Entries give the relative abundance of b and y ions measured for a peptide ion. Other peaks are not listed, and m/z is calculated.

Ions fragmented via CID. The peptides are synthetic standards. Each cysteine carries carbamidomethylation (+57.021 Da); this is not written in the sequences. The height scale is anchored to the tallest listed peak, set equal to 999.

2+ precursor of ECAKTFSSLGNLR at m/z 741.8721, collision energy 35
	m/z 288.2030 (I 25) y2
	m/z 290.0805 (I 44) b2
	m/z 330.1954 (I 2) y6++
	m/z 361.1176 (I 58) b3
	m/z 369.1680 (I 3) b6++
	m/z 402.2459 (I 29) y3
	m/z 447.2456 (I 4) y8++
	m/z 456.2000 (I 5) b8++
	m/z 459.2674 (I 183) y4
	m/z 489.2126 (I 32) b4
	m/z 541.2527 (I 4) b10++
	m/z 561.8170 (I 144) y10++
	m/z 572.3515 (I 266) y5
	m/z 590.2603 (I 89) b5
	m/z 597.3355 (I 120) y11++
	m/z 598.2742 (I 49) b11++
	m/z 654.8163 (I 6) b12++
	m/z 659.3835 (I 191) y6
	m/z 677.3508 (I 289) y12++
	m/z 746.4155 (I 172) y7
	m/z 824.3607 (I 22) b7
	m/z 893.4839 (I 612) y8
	m/z 911.3928 (I 13) b8
	m/z 994.5316 (I 999) y9
	m/z 1024.4768 (I 32) b9
	m/z 1081.4983 (I 14) b10
	m/z 1122.6266 (I 140) y10
	m/z 1193.6637 (I 105) y11
	m/z 1195.5413 (I 14) b11
	m/z 1308.6252 (I 21) b12
	m/z 1353.6943 (I 3) y12

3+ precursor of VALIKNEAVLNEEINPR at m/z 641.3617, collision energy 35
	m/z 263.1916 (I 1) b5++
	m/z 272.1717 (I 428) y2
	m/z 284.1969 (I 63) b3
	m/z 379.1956 (I 19) y6++
	m/z 384.7343 (I 10) b7++
	m/z 386.2146 (I 733) y3
	m/z 397.2809 (I 101) b4
	m/z 420.2529 (I 70) b8++
	m/z 436.2170 (I 145) y7++
	m/z 469.7871 (I 292) b9++
	m/z 492.7591 (I 270) y8++
	m/z 499.2987 (I 631) y4
	m/z 525.3759 (I 35) b5
	m/z 526.3292 (I 418) b10++
	m/z 542.2933 (I 145) y9++
	m/z 577.8118 (I 21) y10++
	m/z 583.3506 (I 306) b11++
	m/z 628.3413 (I 558) y5
	m/z 639.4188 (I 3) b6
	m/z 647.8719 (I 72) b12++
	m/z 699.3546 (I 25) y12++
	m/z 712.3932 (I 674) b13++
	m/z 757.3839 (I 333) y6
	m/z 763.4021 (I 92) y13++
	m/z 768.9352 (I 919) b14++
	m/z 819.9441 (I 53) y14++
	m/z 825.9567 (I 999) b15++
	m/z 839.4985 (I 231) b8
	m/z 871.4268 (I 482) y7
	m/z 874.4831 (I 36) b16++
	m/z 876.4861 (I 172) y15++
	m/z 912.0047 (I 15) y16++
	m/z 938.5670 (I 715) b9
	m/z 984.5109 (I 137) y8
	m/z 1051.6510 (I 210) b10
	m/z 1083.5793 (I 13) y9
	m/z 1154.6165 (I 2) y10
	m/z 1165.6940 (I 39) b11
	m/z 1294.7366 (I 7) b12
	m/z 1423.7792 (I 8) b13
	m/z 1536.8632 (I 1) b14

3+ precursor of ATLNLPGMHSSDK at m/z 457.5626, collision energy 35
	m/z 147.1128 (I 18) y1
	m/z 173.0921 (I 125) b2
	m/z 175.0895 (I 5) y3++
	m/z 262.1397 (I 1) y2
	m/z 286.1761 (I 12) b3
	m/z 287.1350 (I 4) y5++
	m/z 349.1718 (I 4) y3
	m/z 381.1660 (I 35) y7++
	m/z 400.2191 (I 306) b4
	m/z 429.6924 (I 401) y8++
	m/z 436.2038 (I 29) y4
	m/z 468.2420 (I 24) b9++
	m/z 486.2344 (I 198) y9++
	m/z 513.3031 (I 32) b5
	m/z 543.2559 (I 388) y10++
	m/z 555.2740 (I 16) b11++
	m/z 573.2627 (I 12) y5
	m/z 599.7979 (I 999) y11++
	m/z 610.3559 (I 27) b6
	m/z 612.7875 (I 91) b12++
	m/z 650.3217 (I 112) y12++
	m/z 667.3774 (I 4) b7
	m/z 704.3032 (I 5) y6
	m/z 761.3246 (I 49) y7
	m/z 858.3774 (I 58) y8
	m/z 971.4615 (I 2) y9
	m/z 1109.5408 (I 1) b11

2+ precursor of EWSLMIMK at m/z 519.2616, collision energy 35
	m/z 147.1128 (I 11) y1
	m/z 278.1533 (I 593) y2
	m/z 316.1292 (I 76) b2
	m/z 318.1846 (I 47) y5++
	m/z 391.2374 (I 999) y3
	m/z 403.1612 (I 195) b3
	m/z 522.2778 (I 27) y4
	m/z 635.3619 (I 247) y5
	m/z 647.2858 (I 62) b5
	m/z 722.3939 (I 514) y6
	m/z 760.3698 (I 57) b6
	m/z 891.4103 (I 177) b7
	m/z 908.4733 (I 142) y7

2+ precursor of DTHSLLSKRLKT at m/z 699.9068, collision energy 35
	m/z 217.0819 (I 2) b2
	m/z 248.1605 (I 8) y2
	m/z 334.1741 (I 1) b6++
	m/z 354.1408 (I 41) b3
	m/z 361.2445 (I 8) y3
	m/z 423.2820 (I 44) y7++
	m/z 441.1729 (I 44) b4
	m/z 517.3456 (I 62) y4
	m/z 519.7881 (I 17) b9++
	m/z 523.3400 (I 56) y9++
	m/z 554.2569 (I 52) b5
	m/z 576.3302 (I 33) b10++
	m/z 591.8695 (I 174) y10++
	m/z 640.3777 (I 999) b11++
	m/z 642.3933 (I 293) y11++
	m/z 645.4406 (I 51) y5
	m/z 667.3409 (I 83) b6
	m/z 732.4727 (I 157) y6
	m/z 754.3730 (I 25) b7
	m/z 845.5567 (I 167) y7
	m/z 882.4680 (I 18) b8
	m/z 958.6407 (I 97) y8
	m/z 1038.5691 (I 33) b9
	m/z 1045.6729 (I 131) y9
	m/z 1151.6531 (I 25) b10
	m/z 1182.7317 (I 5) y10
	m/z 1279.7480 (I 1) b11
	m/z 1283.7794 (I 1) y11

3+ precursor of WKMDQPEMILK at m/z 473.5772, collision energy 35
	m/z 147.1128 (I 19) y1
	m/z 158.0944 (I 20) b2++
	m/z 187.1441 (I 5) y3++
	m/z 223.6147 (I 1) b3++
	m/z 252.6644 (I 9) y4++
	m/z 260.1969 (I 29) y2
	m/z 281.1281 (I 60) b4++
	m/z 315.1815 (I 18) b2
	m/z 317.1856 (I 2) y5++
	m/z 345.1574 (I 333) b5++
	m/z 365.7120 (I 999) y6++
	m/z 373.2809 (I 41) y3
	m/z 393.6838 (I 38) b6++
	m/z 429.7413 (I 24) y7++
	m/z 446.2220 (I 31) b3
	m/z 458.2051 (I 112) b7++
	m/z 487.2548 (I 9) y8++
	m/z 504.3214 (I 156) y4
	m/z 523.7253 (I 23) b8++
	m/z 552.7750 (I 24) y9++
	m/z 561.2490 (I 89) b4
	m/z 580.2674 (I 27) b9++
	m/z 616.8225 (I 133) y10++
	m/z 633.3640 (I 78) y5
	m/z 636.8094 (I 62) b10++
	m/z 689.3076 (I 203) b5
	m/z 730.4167 (I 713) y6
	m/z 786.3604 (I 1) b6
	m/z 858.4753 (I 13) y7
	m/z 915.4029 (I 3) b7
	m/z 973.5023 (I 4) y8
	m/z 1046.4434 (I 2) b8
	m/z 1104.5427 (I 1) y9
	m/z 1159.5275 (I 2) b9

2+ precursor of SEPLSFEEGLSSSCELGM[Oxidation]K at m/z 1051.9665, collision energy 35
	m/z 314.1347 (I 4) b3
	m/z 351.1697 (I 40) y3
	m/z 427.2187 (I 16) b4
	m/z 464.2537 (I 34) y4
	m/z 507.7152 (I 1) y9++
	m/z 514.2507 (I 18) b5
	m/z 564.2572 (I 2) y10++
	m/z 593.2963 (I 18) y5
	m/z 657.2892 (I 2) y12++
	m/z 661.3192 (I 21) b6
	m/z 753.3270 (I 49) y6
	m/z 790.3618 (I 45) b7
	m/z 795.3447 (I 10) y14++
	m/z 838.8607 (I 19) y15++
	m/z 840.3590 (I 108) y7
	m/z 895.4028 (I 6) y16++
	m/z 919.4044 (I 77) b8
	m/z 927.3911 (I 166) y8
	m/z 943.9291 (I 999) y17++
	m/z 976.4258 (I 34) b9
	m/z 1008.4504 (I 30) y18++
	m/z 1014.4230 (I 378) y9
	m/z 1089.5099 (I 125) b10
	m/z 1127.5071 (I 57) y10
	m/z 1176.5419 (I 76) b11
	m/z 1184.5286 (I 210) y11
	m/z 1263.5740 (I 40) b12
	m/z 1313.5712 (I 133) y12
	m/z 1350.6060 (I 12) b13
	m/z 1442.6138 (I 136) y13
	m/z 1510.6366 (I 7) b14
	m/z 1589.6821 (I 66) y14
	m/z 1639.6792 (I 30) b15
	m/z 1676.7142 (I 79) y15
	m/z 1752.7633 (I 45) b16
	m/z 1789.7983 (I 1) y16
	m/z 1809.7848 (I 9) b17
	m/z 1886.8511 (I 4) y17
	m/z 1956.8202 (I 14) b18

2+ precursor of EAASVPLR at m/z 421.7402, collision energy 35
	m/z 175.1190 (I 11) y1
	m/z 201.0870 (I 17) b2
	m/z 242.6657 (I 2) y4++
	m/z 272.1241 (I 14) b3
	m/z 286.1818 (I 6) y5++
	m/z 288.2030 (I 8) y2
	m/z 321.7003 (I 36) y6++
	m/z 357.2189 (I 1) y7++
	m/z 359.1561 (I 8) b4
	m/z 385.2558 (I 999) y3
	m/z 458.2245 (I 21) b5
	m/z 484.3242 (I 144) y4
	m/z 555.2773 (I 1) b6
	m/z 571.3562 (I 67) y5
	m/z 642.3933 (I 45) y6
	m/z 668.3614 (I 1) b7
	m/z 713.4304 (I 1) y7

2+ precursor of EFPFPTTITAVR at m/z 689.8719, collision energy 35
	m/z 274.1874 (I 18) y2
	m/z 277.1183 (I 18) b2
	m/z 345.2245 (I 23) y3
	m/z 374.1711 (I 7) b3
	m/z 381.2294 (I 1) y7++
	m/z 429.7558 (I 74) y8++
	m/z 446.2722 (I 100) y4
	m/z 503.2900 (I 101) y9++
	m/z 521.2394 (I 33) b4
	m/z 551.8164 (I 999) y10++
	m/z 559.3562 (I 38) y5
	m/z 618.2922 (I 3) b5
	m/z 625.3506 (I 10) y11++
	m/z 660.4039 (I 45) y6
	m/z 719.3399 (I 2) b6
	m/z 761.4516 (I 19) y7
	m/z 820.3876 (I 2) b7
	m/z 858.5043 (I 504) y8
	m/z 933.4716 (I 8) b8
	m/z 1005.5728 (I 36) y9
	m/z 1034.5193 (I 4) b9
	m/z 1102.6255 (I 134) y10
	m/z 1105.5564 (I 2) b10
	m/z 1204.6249 (I 9) b11

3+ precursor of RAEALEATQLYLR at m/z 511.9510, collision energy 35
	m/z 175.1190 (I 105) y1
	m/z 179.0977 (I 5) b3++
	m/z 226.1368 (I 22) y3++
	m/z 228.1455 (I 28) b2
	m/z 271.1583 (I 23) b5++
	m/z 282.6788 (I 12) y4++
	m/z 288.2030 (I 357) y2
	m/z 335.6796 (I 34) b6++
	m/z 346.7081 (I 97) y5++
	m/z 357.1881 (I 35) b3
	m/z 371.1981 (I 172) b7++
	m/z 397.2320 (I 149) y6++
	m/z 421.7220 (I 531) b8++
	m/z 428.2252 (I 58) b4
	m/z 432.7505 (I 107) y7++
	m/z 451.2664 (I 830) y3
	m/z 485.7513 (I 510) b9++
	m/z 497.2718 (I 109) y8++
	m/z 541.3093 (I 111) b5
	m/z 542.2933 (I 999) b10++
	m/z 564.3504 (I 555) y4
	m/z 589.3324 (I 28) y10++
	m/z 623.8250 (I 480) b11++
	m/z 653.8537 (I 984) y11++
	m/z 670.3519 (I 197) b6
	m/z 680.3670 (I 318) b12++
	m/z 689.3723 (I 12) y12++
	m/z 692.4090 (I 226) y5
	m/z 741.3890 (I 190) b7
	m/z 793.4567 (I 84) y6
	m/z 842.4366 (I 39) b8
	m/z 864.4938 (I 37) y7
	m/z 970.4952 (I 64) b9
	m/z 993.5364 (I 5) y8
	m/z 1083.5793 (I 6) b10

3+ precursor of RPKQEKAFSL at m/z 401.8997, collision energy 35
	m/z 132.1019 (I 139) y1
	m/z 219.1339 (I 148) y2
	m/z 254.1611 (I 299) b2
	m/z 255.6610 (I 46) b4++
	m/z 320.1823 (I 31) b5++
	m/z 347.6921 (I 3) y6++
	m/z 366.2024 (I 12) y3
	m/z 382.2561 (I 244) b3
	m/z 384.2298 (I 387) b6++
	m/z 411.7214 (I 32) y7++
	m/z 419.7483 (I 51) b7++
	m/z 437.2395 (I 11) y4
	m/z 475.7689 (I 260) y8++
	m/z 493.2825 (I 475) b8++
	m/z 510.3147 (I 22) b4
	m/z 524.2953 (I 24) y9++
	m/z 536.7985 (I 999) b9++
	m/z 565.3344 (I 44) y5
	m/z 639.3573 (I 14) b5
	m/z 694.3770 (I 61) y6
	m/z 767.4523 (I 11) b6
	m/z 822.4356 (I 15) y7
	m/z 838.4894 (I 5) b7
	m/z 1047.5834 (I 1) y9

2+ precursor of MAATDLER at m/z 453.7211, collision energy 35
	m/z 175.1190 (I 226) y1
	m/z 203.0849 (I 355) b2
	m/z 274.1220 (I 204) b3
	m/z 304.1616 (I 39) y2
	m/z 317.1638 (I 4) y5++
	m/z 352.6823 (I 58) y6++
	m/z 375.1697 (I 81) b4
	m/z 388.2009 (I 22) y7++
	m/z 417.2456 (I 97) y3
	m/z 490.1966 (I 47) b5
	m/z 532.2725 (I 182) y4
	m/z 603.2807 (I 19) b6
	m/z 633.3203 (I 374) y5
	m/z 704.3574 (I 999) y6
	m/z 732.3232 (I 28) b7
	m/z 775.3945 (I 305) y7

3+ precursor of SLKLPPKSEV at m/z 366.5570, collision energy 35
	m/z 118.0863 (I 59) y1
	m/z 165.1128 (I 1) b3++
	m/z 201.1234 (I 51) b2
	m/z 247.1288 (I 10) y2
	m/z 270.1812 (I 164) b5++
	m/z 280.1579 (I 7) y5++
	m/z 318.7076 (I 74) b6++
	m/z 328.6843 (I 125) y6++
	m/z 334.1609 (I 553) y3
	m/z 382.7551 (I 5) b7++
	m/z 385.2263 (I 17) y7++
	m/z 426.2711 (I 48) b8++
	m/z 442.3024 (I 281) b4
	m/z 449.2738 (I 156) y8++
	m/z 462.2558 (I 56) y4
	m/z 490.7924 (I 999) b9++
	m/z 505.8159 (I 18) y9++
	m/z 539.3552 (I 49) b5
	m/z 559.3086 (I 295) y5
	m/z 636.4079 (I 8) b6
	m/z 656.3614 (I 8) y6
	m/z 764.5029 (I 1) b7
	m/z 769.4454 (I 2) y7